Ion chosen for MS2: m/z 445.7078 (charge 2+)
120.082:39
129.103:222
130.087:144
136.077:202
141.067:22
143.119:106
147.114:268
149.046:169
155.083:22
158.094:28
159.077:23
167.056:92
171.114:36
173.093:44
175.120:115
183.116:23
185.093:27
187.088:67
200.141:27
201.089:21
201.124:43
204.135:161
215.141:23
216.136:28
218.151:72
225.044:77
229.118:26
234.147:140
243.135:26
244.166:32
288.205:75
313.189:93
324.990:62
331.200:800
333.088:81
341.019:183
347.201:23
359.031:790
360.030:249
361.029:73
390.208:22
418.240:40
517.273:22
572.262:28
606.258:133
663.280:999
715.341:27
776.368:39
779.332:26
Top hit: GGIGC(+57.02)DPSK
Match confidence: confident
Mods: carbamidomethylation on C5 | Elemental formula: C35H59N11O14S | Theoretical neutral mass: 889.3964 Da | Share of listed intensity explained: 52% | Cleavages seen: 6 of 8 | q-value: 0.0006 | Observed mass: 889.401 Da
Peak annotations: 129.103 = y1-H2O | 130.087 = y1-NH3 | 143.119 = int GI-CO | 147.114 = y1 | 171.114 = int GI | 185.093 = int PS | 200.141 = a3 | 216.136 = y2-H2O | 234.147 = y2 | 313.189 = y3-H2O | 331.200 = y3 | 333.088 = int GC(+57.02)D | 606.258 = y5 | 663.280 = y6 | 776.368 = y7

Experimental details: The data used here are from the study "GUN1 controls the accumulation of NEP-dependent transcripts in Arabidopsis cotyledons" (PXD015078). organism=Arabidopsis thaliana. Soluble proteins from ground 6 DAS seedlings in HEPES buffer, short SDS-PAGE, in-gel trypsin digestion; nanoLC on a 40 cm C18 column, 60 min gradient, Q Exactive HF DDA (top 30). The sample: strain: Col-0; genotype: wild type; material: seedlings (cotyledons); treatment: lincomycin; time: 6 days after sowing; extract: soluble protein fraction. enzyme=trypsin.